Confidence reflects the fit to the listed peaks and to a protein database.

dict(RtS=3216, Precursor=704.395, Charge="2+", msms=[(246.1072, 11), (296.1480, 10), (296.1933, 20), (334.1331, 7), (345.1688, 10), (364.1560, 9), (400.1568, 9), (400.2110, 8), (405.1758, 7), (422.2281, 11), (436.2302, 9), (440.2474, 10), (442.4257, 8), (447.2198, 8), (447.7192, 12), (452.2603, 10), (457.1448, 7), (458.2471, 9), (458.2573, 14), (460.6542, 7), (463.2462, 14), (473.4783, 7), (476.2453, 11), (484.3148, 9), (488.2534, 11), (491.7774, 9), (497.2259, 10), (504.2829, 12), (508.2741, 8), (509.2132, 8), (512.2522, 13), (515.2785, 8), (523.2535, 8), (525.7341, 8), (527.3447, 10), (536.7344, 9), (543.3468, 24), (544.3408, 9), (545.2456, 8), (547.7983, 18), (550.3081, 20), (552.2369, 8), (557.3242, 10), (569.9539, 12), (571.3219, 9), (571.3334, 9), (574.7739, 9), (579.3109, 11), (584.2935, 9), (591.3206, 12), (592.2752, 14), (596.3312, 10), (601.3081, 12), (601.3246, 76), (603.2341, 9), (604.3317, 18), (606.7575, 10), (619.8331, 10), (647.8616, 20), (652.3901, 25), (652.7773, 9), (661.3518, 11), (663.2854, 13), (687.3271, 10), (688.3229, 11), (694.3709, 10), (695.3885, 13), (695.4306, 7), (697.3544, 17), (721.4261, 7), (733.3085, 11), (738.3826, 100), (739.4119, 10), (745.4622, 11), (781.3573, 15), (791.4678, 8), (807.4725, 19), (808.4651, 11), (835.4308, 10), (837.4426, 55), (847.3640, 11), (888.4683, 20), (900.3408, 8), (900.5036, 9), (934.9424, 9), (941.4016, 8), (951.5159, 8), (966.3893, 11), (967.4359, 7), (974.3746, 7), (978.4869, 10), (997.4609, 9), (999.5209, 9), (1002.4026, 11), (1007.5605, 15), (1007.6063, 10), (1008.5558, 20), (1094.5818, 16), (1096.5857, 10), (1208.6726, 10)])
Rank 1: LSLSGIVHPELSR
ID confidence: 0.50
Other candidates: LSLSGLVHPELSR (0.50)
I/L variants: identical fragment masses.
Assigned peaks under the best match: 296.1933 -> b_3-18; 364.1560 -> internal HPE; 440.2474 -> b_5-18; 458.2573 -> b_5; 504.2829 -> y_4; 508.2741 -> b_10-18(2+); 543.3468 -> a_6; 547.7983 -> y_10(2+); 571.3334 -> b_6; 584.2935 -> y_5-17; 601.3246 -> y_5; 604.3317 -> y_11(2+); 647.8616 -> y_12(2+); 652.3901 -> b_7-18; 695.3885 -> prec-18(2+); 738.3826 -> y_6; 807.4725 -> b_8; 837.4426 -> y_7; 1007.5605 -> y_9; 1094.5818 -> y_10

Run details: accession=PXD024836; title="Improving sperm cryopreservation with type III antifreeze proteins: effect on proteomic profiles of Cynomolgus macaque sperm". The sample: organism: Macaca fascicularis; material: sperm. Protein digestion was performed with trypsin. Acquisition was done on timsTOF Pro.